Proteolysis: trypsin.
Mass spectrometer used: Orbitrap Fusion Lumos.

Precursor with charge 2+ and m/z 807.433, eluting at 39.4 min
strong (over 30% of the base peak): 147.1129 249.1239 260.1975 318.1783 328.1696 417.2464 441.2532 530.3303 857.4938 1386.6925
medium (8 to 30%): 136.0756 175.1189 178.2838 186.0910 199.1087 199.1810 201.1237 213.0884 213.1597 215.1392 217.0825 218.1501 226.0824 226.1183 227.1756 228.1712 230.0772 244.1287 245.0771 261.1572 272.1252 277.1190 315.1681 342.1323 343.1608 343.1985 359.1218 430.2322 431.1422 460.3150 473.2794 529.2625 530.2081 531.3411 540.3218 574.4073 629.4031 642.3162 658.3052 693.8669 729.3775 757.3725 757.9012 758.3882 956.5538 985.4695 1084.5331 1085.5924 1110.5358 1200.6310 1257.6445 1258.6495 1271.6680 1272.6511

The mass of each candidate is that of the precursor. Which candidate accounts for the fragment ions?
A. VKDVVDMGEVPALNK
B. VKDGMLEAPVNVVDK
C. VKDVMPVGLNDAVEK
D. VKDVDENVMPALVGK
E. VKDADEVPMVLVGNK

E
For the b and y ions, the match counts are 7 for A, 6 for B, 6 for C, 6 for D and 20 for E.

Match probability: 99%
Identified fragments: y8 at 857.4938 | y1 at 147.1129 | y13 at 1386.6925 | int VPM at 328.1696 | y3 at 318.1783 | y5 at 530.3303 | int PMVL at 441.2532 | y4 at 417.2464 | y9 at 956.5538 | y12 at 1271.6680 | b7 at 757.3725 | int PMVLV at 540.3218 | b6 at 658.3052 | b2 at 228.1712 | int DADE at 431.1422 | b9 at 985.4695 | a7 at 729.3775 | b3 at 343.1985 | y10 at 1085.5924 | b5 at 529.2625 | int VL at 213.1597 | y11 at 1200.6310 | b10 at 1084.5331 | int DE-CO at 217.0825 | y6 at 629.4031 | y14^2 at 757.9012 | y2-NH3 at 244.1287 | int DE at 245.0771 | int KDA at 315.1681 | y2 at 261.1572